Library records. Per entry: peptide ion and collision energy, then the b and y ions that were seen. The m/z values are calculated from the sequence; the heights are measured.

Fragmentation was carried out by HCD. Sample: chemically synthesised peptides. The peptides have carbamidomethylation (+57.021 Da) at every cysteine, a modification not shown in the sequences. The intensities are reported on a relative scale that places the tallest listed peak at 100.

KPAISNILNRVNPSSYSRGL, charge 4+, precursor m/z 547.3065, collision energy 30
132.102 25 y1
189.123 6 y2
226.155 4 b2
249.158 4 b5^2
298.164 6 y5^2
341.680 2 y6^2
362.721 3 b7^2
410.276 9 b4
432.257 22 y4
433.722 13 y8^2
440.930 4 b12^3
497.308 4 b5
554.335 4 b10^2
595.320 30 y5
611.351 48 b6
660.891 100 b12^2
675.350 47 y12^2
682.352 82 y6
724.435 30 b7
731.892 57 y13^2
752.933 5 b14^2
769.384 11 y7
796.449 7 b15^2
866.437 5 y8

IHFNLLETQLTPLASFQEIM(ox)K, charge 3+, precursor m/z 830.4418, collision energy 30
147.113 3 y1
251.150 21 b2
294.148 15 y2
369.719 4 b6^2
398.219 14 b3
407.232 4 y3
434.240 4 b7^2
484.764 14 b8^2
512.262 10 b4
536.275 7 y4
548.793 3 b9^2
590.308 39 y10^2
605.335 9 b10^2
625.346 34 b5
640.831 7 y11^2
655.859 14 b11^2
664.333 8 y5
738.430 35 b6
811.402 16 y6
867.472 45 b7
898.434 27 y7
968.520 15 b8
969.471 41 y8
1082.555 13 y9
1096.579 36 b9
1098.589 3 b19^2
1179.608 100 y10
1209.663 16 b10
1280.656 11 y11
1310.710 15 b11

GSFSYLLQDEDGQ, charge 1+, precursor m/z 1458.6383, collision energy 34
145.061 18 b2
147.076 89 y1
204.098 86 y2
292.129 56 b3
319.125 67 y3
379.161 100 b4
448.167 32 y4
542.225 79 b5
563.194 55 y5
691.253 48 y6
768.393 51 b7
804.337 38 y7

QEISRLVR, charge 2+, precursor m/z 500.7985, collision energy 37
175.119 100 y1
258.108 17 b2
274.187 14 y2
315.706 4 y5^2
364.208 8 b6^2
372.248 38 y6^2
387.271 16 y3
413.743 4 b7^2
436.769 7 y7^2
727.410 15 b6
743.489 6 y6
826.478 13 b7
872.531 3 y7